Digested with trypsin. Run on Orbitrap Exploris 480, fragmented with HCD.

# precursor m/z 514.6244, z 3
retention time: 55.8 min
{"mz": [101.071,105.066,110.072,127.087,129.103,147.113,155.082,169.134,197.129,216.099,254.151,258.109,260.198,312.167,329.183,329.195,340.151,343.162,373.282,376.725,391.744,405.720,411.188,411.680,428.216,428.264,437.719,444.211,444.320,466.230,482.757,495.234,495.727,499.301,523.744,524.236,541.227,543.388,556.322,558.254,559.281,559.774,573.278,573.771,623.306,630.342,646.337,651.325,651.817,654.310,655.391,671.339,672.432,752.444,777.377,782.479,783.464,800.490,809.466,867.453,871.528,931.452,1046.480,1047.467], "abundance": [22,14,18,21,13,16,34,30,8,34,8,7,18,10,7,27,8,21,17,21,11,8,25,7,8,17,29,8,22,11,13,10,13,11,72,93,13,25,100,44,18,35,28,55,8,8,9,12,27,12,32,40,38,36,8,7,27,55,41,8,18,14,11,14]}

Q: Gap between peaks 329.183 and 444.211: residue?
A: A difference of 115.028 is observed; it matches aspartate (D), residue mass 115.027.

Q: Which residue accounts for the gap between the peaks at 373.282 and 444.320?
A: The gap amounts to 71.038; the matching residue is alanine (A) at residue mass 71.037.

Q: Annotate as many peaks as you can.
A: y7 = 800.490 | b5 = 558.254 | b6 = 671.339 | y6 = 672.432 | b2 = 216.099 | y7-NH3 = 783.464 | y5 = 543.388 | y4 = 444.320 | imm. Q = 101.071 | internal LDN = 343.162 | y2 = 260.198 | y8 = 871.528 | y3 = 373.282 | y1 = 147.113 | y1-H2O = 129.103 | b5-NH3 = 541.227 | b6-NH3 = 654.310 | y7-H2O^2 = 391.744 | internal AQEV = 428.216 | b4 = 444.211 | y7-H2O = 782.479 | b3 = 329.183

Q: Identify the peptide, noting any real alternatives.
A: SQLDNLAQEVALLK [high]

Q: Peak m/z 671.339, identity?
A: m/z 671.339 corresponds to b6, i.e. the first 6 residues (SQLDNL), charge 1+.

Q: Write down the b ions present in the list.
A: b2, b3, b4, b5 and b6.